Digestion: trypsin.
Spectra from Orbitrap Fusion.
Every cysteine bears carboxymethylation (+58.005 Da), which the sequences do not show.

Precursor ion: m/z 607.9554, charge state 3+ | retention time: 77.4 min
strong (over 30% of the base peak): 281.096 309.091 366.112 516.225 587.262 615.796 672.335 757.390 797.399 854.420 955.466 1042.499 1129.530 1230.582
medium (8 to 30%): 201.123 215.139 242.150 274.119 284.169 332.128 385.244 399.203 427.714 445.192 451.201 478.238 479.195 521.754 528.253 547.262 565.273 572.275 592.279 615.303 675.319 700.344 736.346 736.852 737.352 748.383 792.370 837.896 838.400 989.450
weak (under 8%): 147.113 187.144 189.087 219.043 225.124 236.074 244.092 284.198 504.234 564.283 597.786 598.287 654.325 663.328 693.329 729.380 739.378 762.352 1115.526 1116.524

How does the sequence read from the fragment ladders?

Charge 3+ and m/z 607.9554 put the neutral mass of the precursor at 1820.844 Da.

Reading from the C-terminal end, the y series starts at water plus a proton (19.018):
y1 147.113: +128.095 = K
y2 284.169: +137.056 = H
y4 516.225: +232.056 = a gap that could be A + C(+58.01)
y5 587.262: +71.037 = A
y6 700.344: +113.082 = L/I
y7 797.399: +97.055 = P
y8 854.420: +57.021 = G
y9 955.466: +101.046 = T
y10 1042.499: +87.033 = S
y11 1129.530: +87.031 = S
y12 1230.582: +101.052 = T
From: last y ion; to: whole peptide (MH+); difference: 591.27 = residues not identified by this step

Start at 1.007 (a proton) and follow the b series from the N-terminus:
b2 309.091: +308.084 = a gap that could be C(+58.01) + F
b3 366.112: +57.021 = G
b4 479.195: +113.083 = L/I
b5 592.279: +113.084 = L/I
b6 693.329: +101.050 = T

That gives <gap 308.084>GLLTSSTGPLA<gap 232.056>HK; these steps do not settle the rest. I and L are not distinguished.

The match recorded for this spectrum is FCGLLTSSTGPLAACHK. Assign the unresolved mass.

- FC(+58.01): calculated 308.083, observed 308.084
- AC(+58.01): calculated 232.052, observed 232.056
Whole peptide: calculated 1820.844 Da, measured 1820.844.

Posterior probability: 99%
Matched peaks: 147.113 [y1], 284.169 [y2], 516.225 [y4], 587.262 [y5], 700.344 [y6], 797.399 [y7], 399.203 [y7²⁺], 854.420 [y8], 427.714 [y8²⁺], 955.466 [y9], 478.238 [y9²⁺], 1042.499 [y10], 521.754 [y10²⁺], 1129.530 [y11], 565.273 [y11²⁺], 1230.582 [y12], 615.796 [y12²⁺], 672.335 [y13²⁺], 757.390 [y15²⁺], 837.896 [y16²⁺], 309.091 [b2], 366.112 [b3], 479.195 [b4], 592.279 [b5], 693.329 [b6], 663.328 [y13-H2O²⁺], 748.383 [y15-H2O²⁺], 675.319 [b6-H2O], 762.352 [b7-H2O], 281.096 [a2], 451.201 [a4], 564.283 [a5], 187.144 [internal LT-CO], 189.087 [internal TS], 215.139 [internal LT], 219.043 [internal CG], 284.198 [internal GLL], 332.128 [internal CGL], 385.244 [internal GLLT], 838.400 [y16²⁺ isotope]